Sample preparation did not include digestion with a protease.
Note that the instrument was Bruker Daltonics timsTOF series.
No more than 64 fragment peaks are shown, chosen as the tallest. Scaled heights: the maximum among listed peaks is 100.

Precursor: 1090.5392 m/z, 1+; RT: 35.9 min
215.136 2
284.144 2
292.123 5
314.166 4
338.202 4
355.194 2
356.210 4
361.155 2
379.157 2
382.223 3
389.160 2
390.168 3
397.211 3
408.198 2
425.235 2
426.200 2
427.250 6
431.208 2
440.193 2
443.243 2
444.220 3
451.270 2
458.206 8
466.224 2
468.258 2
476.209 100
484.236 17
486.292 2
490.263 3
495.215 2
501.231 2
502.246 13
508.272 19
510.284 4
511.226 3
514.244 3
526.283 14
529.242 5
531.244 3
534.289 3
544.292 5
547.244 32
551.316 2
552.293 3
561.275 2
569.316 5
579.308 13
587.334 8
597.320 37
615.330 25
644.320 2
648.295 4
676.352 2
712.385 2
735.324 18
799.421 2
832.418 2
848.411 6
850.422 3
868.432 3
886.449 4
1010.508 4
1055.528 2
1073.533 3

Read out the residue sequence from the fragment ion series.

Taking the precursor at m/z 1090.5392 with its charge of 1+, we get a neutral mass of 1089.532 Da.

y ions: C-terminus first, starting mass water plus a proton (19.018):
y2 292.123: +273.105 = possibly S + W (order not shown)
y3 379.157: +87.034 = S
y4 476.209: +97.052 = P
y5 547.244: +71.035 = A
y6 648.295: +101.051 = T
y7 735.324: +87.029 = S
y8 848.411: +113.087 = L/I
Last y -> MH+ (whole peptide): 242.13 = possibly E + L/I, or K + N (order not shown)

b series read N-terminus first; origin at a proton (1.007):
b? 356.210: +355.203 = a gap that this step does not resolve
b? 443.243: +87.033 = S
b? 544.292: +101.049 = T
b? 615.330: +71.038 = A
b? 712.385: +97.055 = P
b? 799.421: +87.036 = S
b? 886.449: +87.028 = S
Step from the final b ion to the whole peptide (MH+ - H2O): 186.08 = W

What the steps support is <gap 242.13>LSTAPSSW; they leave the rest open. Read L as L or I.

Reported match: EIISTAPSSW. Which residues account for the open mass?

The gap of 242.13 is EI, calculated 242.127.
Whole peptide: calculated 1089.534 Da, measured 1089.532.

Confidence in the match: firm, 99%
What each peak is:
m/z 292.123: y2 +SW
m/z 379.157: y3 +S
m/z 476.209: y4 +P
m/z 547.244: y5 +A
m/z 648.295: y6 +T
m/z 735.324: y7 +S
m/z 848.411: y8 +I
m/z 356.210: b3 +EII
m/z 443.243: b4 +S
m/z 544.292: b5 +T
m/z 615.330: b6 +A
m/z 712.385: b7 +P
m/z 799.421: b8 +S
m/z 886.449: b9 +S
m/z 458.206: y4-H2O
m/z 529.242: y5-H2O
m/z 526.283: b5-H2O
m/z 597.320: b6-H2O
m/z 868.432: b9-H2O
m/z 215.136: a2
m/z 587.334: a6
m/z 1073.533: parent-NH3